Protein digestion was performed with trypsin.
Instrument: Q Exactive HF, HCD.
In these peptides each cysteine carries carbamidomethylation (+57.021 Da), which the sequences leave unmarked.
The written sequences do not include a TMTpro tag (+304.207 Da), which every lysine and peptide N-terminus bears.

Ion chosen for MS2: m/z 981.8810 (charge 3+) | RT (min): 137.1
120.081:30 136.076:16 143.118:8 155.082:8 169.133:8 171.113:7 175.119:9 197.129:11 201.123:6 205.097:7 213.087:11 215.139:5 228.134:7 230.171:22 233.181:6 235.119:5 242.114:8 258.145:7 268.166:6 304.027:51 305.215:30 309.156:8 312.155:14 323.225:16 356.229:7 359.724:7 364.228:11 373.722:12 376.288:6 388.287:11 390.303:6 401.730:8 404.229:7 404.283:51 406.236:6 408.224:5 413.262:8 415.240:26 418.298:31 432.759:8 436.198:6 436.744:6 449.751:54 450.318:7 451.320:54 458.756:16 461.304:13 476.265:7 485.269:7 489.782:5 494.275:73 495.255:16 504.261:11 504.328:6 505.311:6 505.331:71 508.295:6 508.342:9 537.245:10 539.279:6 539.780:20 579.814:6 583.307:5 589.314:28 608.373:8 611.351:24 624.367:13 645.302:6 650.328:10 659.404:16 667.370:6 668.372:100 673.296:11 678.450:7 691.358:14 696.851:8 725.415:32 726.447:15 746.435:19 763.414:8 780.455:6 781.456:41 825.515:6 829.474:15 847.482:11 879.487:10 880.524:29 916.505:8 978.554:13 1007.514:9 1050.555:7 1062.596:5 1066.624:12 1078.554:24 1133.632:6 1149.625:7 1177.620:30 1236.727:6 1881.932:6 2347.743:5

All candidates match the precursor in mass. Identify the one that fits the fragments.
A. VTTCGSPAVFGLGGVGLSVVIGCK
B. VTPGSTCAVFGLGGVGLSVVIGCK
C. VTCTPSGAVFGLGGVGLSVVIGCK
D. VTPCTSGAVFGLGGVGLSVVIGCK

Which one? B, VTPGSTCAVFGLGGVGLSVVIGCK.

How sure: confident, 99%
Assignments:
- 120.081: imm(F)
- 228.134: internal GLG
- 242.114: internal PGS
- 258.145: internal GLS
- 305.215: whole tag
- 376.288: a1
- 404.283: b1
- 451.320: y1
- 505.331: b2
- 611.351: y2
- 659.404: b4
- 668.372: y3
- 746.435: b5
- 781.456: y4
- 829.474: b6-18
- 847.482: b6
- 880.524: y5
- 1007.514: b7
- 1050.555: a8
- 1066.624: y7
- 1078.554: b8
- 1149.625: a9
- 1177.620: b9
- 1236.727: y9